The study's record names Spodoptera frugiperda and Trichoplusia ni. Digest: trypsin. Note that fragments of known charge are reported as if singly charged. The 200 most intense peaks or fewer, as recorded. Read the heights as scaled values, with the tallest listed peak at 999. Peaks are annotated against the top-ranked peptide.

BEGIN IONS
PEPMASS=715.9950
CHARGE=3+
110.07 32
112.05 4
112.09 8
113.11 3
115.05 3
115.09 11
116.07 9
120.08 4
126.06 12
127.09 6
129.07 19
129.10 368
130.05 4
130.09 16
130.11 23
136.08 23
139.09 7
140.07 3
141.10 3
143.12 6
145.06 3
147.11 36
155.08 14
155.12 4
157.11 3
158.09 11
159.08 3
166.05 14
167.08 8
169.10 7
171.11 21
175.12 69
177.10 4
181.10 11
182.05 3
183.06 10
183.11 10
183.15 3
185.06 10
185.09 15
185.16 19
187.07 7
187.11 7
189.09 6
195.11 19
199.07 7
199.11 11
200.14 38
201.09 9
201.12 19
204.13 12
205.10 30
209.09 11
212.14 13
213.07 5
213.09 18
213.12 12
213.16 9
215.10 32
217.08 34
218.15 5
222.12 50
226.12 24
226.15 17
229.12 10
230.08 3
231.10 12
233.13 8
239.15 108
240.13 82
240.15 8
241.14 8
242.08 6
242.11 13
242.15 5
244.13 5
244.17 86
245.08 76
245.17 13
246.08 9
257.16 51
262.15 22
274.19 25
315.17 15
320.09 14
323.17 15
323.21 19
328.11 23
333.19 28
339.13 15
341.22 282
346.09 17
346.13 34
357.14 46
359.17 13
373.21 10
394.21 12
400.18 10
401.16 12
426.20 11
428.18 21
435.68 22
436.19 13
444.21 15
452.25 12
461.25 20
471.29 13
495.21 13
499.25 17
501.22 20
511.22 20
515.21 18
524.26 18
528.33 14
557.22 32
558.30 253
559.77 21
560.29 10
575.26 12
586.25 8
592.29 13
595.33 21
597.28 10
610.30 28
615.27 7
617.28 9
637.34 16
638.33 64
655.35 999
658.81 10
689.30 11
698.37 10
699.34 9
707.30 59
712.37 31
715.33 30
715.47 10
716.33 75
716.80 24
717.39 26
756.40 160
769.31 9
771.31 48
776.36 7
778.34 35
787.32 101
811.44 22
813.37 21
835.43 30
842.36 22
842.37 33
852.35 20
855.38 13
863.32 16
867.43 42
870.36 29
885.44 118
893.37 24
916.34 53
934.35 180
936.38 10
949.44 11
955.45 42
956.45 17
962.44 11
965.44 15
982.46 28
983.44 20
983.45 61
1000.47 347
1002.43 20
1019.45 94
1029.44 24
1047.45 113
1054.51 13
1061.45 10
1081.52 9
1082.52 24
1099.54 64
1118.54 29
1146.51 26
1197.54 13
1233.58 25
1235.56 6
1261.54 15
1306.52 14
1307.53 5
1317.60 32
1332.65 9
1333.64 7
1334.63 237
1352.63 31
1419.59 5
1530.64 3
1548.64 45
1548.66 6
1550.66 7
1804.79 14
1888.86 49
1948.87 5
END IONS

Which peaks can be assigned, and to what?
175.12 y1 +R; 262.15 y2 +S; 333.19 y3 +A; 461.25 y4 +Q; 558.30 y5 +P; 655.35 y6 +P; 756.40 y7 +T; 885.44 y8 +E; 1000.47 y9 +D; 1099.54 y10 +V; 200.14 b2 +AK; 315.17 b3 +D; 444.21 b4 +E; 615.27 b7 +GGG; 787.32 b9 +GD; 934.35 b10 +M[+15.9949]; 1047.45 b11 +L; 1146.51 b12 +V; 1261.54 b13 +D; 157.11 y1-H2O; 222.12 y4-H2O²⁺; 637.34 y6-H2O; 638.33 y6-NH3; 867.43 y8-H2O; 982.46 y9-H2O; 983.45 y9-NH3; 1081.52 y10-H2O; 1082.52 y10-NH3; 183.11 b2-NH3; 426.20 b4-H2O; 242.11 b5-H2O²⁺; 769.31 b9-H2O; 870.36 b10-CH4SO; 916.34 b10-H2O; 1029.44 b11-H2O; 1197.54 b13-CH4SO; 1019.45 a11; 115.05 internal GG; 159.08 internal AS; 171.11 internal TP-CO; 181.10 internal TP-H2O; 185.16 internal LV-CO; 187.07 internal EG; 187.11 internal VD-CO; 195.11 internal PP; 199.11 internal TP; 213.09 internal ET-H2O; 213.16 internal LV; 215.10 internal VD; 217.08 internal DE-CO; 226.12 internal PQ; 230.08 internal GGD; 231.10 internal ET; 244.13 internal KD; 245.08 internal DE; 320.09 internal GDM[+15.9949]; 323.17 internal PPQ; 328.11 internal DET-H2O; 346.13 internal DET; 394.21 internal PPQA; 112.09 immonium R-NH3; 246.08 internal DE 13C

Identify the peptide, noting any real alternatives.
{"AKDEGGGGDM[+15.9949]LVDETPPQASR": "firm, 99%"}

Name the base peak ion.
It is y6 at m/z 655.35: the last 6 residues (PPQASR), charge 1+.

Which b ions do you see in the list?
b2, b3, b4, b7, b9, b10, b11, b12 and b13.